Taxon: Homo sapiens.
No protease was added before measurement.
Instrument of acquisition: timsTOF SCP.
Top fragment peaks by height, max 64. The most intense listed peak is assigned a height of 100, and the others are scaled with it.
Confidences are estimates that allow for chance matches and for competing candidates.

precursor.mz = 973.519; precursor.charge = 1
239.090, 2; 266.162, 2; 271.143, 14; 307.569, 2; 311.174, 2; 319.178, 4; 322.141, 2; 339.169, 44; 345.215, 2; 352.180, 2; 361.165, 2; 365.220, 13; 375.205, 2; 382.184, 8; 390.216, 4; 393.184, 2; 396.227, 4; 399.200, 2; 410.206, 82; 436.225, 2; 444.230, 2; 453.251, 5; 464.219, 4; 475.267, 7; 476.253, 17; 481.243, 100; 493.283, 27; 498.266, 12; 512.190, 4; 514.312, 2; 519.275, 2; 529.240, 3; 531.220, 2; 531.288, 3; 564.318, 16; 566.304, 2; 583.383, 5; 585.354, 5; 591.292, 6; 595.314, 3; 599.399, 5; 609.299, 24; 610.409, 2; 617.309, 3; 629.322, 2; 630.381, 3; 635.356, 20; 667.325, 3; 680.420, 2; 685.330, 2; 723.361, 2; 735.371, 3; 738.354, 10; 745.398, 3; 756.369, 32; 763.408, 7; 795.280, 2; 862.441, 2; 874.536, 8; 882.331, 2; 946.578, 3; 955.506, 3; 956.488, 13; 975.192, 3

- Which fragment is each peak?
  - y3, 365.22
- y4, 493.28
- y5, 564.32
- y6, 635.36
- y7, 763.41
- b3, 339.17
- b4, 410.21
- b5, 481.24
- b6, 609.30
- b7, 756.37
- y4-H2O, 475.27
- y4-NH3, 476.25
- b4-NH3, 393.18
- b5-NH3, 464.22
- b6-H2O, 591.29
- b7-H2O, 738.35
- a3, 311.17
- a5, 453.25
- p-H2O, 955.51
- p-NH3, 956.49
- internal-QAA, 271.14
- internal-QAAQ, 399.20

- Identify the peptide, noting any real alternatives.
  - [-17.0265]-QVQAAQFAK [0.99]